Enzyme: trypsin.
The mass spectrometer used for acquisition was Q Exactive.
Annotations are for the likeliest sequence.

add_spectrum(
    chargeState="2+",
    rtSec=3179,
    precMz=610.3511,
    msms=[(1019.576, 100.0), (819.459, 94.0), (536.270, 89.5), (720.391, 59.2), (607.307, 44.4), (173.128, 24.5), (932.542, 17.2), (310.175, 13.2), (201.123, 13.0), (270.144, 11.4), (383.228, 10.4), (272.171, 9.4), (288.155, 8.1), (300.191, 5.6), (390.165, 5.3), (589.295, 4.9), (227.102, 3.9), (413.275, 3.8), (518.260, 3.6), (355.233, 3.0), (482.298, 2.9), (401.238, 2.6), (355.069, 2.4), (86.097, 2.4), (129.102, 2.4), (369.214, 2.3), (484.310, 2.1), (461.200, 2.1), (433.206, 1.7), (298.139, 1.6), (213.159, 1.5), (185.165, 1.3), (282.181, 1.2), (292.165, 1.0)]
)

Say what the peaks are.
310.175: y(2) | 536.270: y(4) | 607.307: y(5) | 720.391: y(6) | 819.459: y(7) | 932.542: y(8) | 1019.576: y(9) | 201.123: b(2) | 288.155: b(3) | 401.238: b(4) | 129.102: y(1)-H2O | 292.165: y(2)-H2O | 518.260: y(4)-H2O | 589.295: y(5)-H2O | 270.144: b(3)-H2O | 383.228: b(4)-H2O | 482.298: b(5)-H2O | 173.128: a(2) | 185.165: int IV-CO | 213.159: int IV | 227.102: int PE | 282.181: int LAP | 298.139: int APE | 300.191: int SIV | 390.165: int PEY | 413.275: int ISIV | 461.200: int APEY | 86.097: L/I immonium

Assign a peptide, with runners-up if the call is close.
SISIVLAPEYK (0.99)

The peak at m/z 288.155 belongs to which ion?
The ion observed at m/z 288.155 is b(3). It represents the first 3 residues (SIS), charge 1+.